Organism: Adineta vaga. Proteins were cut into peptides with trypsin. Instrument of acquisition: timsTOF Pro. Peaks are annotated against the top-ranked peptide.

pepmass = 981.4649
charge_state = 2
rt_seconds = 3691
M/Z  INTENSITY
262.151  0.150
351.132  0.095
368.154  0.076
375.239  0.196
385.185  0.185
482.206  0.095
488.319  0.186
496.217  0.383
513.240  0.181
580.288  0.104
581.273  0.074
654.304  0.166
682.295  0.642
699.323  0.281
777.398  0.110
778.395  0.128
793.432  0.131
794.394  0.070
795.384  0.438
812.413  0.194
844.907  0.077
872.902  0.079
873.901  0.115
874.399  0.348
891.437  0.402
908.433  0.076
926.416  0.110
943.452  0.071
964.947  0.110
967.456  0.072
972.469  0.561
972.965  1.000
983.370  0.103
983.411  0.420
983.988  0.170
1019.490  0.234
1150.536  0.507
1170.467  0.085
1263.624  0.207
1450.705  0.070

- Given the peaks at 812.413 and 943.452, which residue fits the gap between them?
  Observed difference: 131.039. Matching residue: methionine (M). Residue mass: 131.040.

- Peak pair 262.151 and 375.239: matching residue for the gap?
  A difference of 113.088 is observed; it matches leucine or isoleucine (L/I), residue mass 113.084.

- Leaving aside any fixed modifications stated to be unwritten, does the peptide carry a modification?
  The answer is yes: carbamidomethylation on C10.

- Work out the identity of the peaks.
  262.151 [y2], 375.239 [y3], 488.319 [y4], 777.398 [y6], 891.437 [y7], 1019.490 [y8], 1150.536 [y9], 1263.624 [y10], 385.185 [b3], 513.240 [b4], 699.323 [b5], 812.413 [b6], 943.452 [b7], 874.399 [y7-NH3], 844.907 [y13-NH3(2+)], 908.433 [y14-H2O(2+)], 368.154 [b3-NH3], 496.217 [b4-NH3], 682.295 [b5-NH3], 794.394 [b6-H2O], 795.384 [b6-NH3], 926.416 [b7-NH3], 972.469 [prec-H2O(2+)], 972.965 [prec-NH3(2+)]

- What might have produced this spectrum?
  QQQQWIMQNC(cam)ELLSR, 99%

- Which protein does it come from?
  Nuclear pore complex protein Nup98-Nup96 (JYZ213_LOCUS28108, A0A814Y0Y7, Adineta steineri), residues 1451 to 1465; it is shared, with other genes numbering 6.

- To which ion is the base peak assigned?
  The identity of the m/z 972.965 peak is prec-NH3(2+): the whole peptide after loss of ammonia.

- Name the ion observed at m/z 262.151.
  That's y2 at m/z 262.151, in other words the last 2 residues (SR), charge 1+.